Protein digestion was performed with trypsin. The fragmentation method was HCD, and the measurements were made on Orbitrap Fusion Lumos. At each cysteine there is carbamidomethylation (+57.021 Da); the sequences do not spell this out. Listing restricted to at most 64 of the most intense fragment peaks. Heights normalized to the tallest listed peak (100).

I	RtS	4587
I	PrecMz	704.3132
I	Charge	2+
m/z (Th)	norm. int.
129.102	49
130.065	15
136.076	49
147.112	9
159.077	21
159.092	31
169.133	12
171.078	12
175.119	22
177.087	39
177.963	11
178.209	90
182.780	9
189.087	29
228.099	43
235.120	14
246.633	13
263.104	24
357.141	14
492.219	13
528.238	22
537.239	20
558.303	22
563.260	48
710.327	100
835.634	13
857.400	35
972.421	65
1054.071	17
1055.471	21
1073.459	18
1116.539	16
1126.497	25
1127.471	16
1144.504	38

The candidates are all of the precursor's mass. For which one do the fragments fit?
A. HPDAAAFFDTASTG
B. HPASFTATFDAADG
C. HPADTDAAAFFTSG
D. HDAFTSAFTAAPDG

Option A.

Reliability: 0.99
What each peak is: 159.077 = y(2)-H2O; 171.078 = int(ST-H2O); 177.087 = y(2); 189.087 = int(ST); 235.120 = b(2); 263.104 = int(FD); 492.219 = b(5); 528.238 = b(10)-H2O(2+); 537.239 = b(10)(2+); 563.260 = b(6); 710.327 = b(7); 857.400 = b(8); 972.421 = b(9); 1055.471 = b(10)-H2O; 1073.459 = b(10); 1126.497 = b(11)-H2O; 1144.504 = b(11)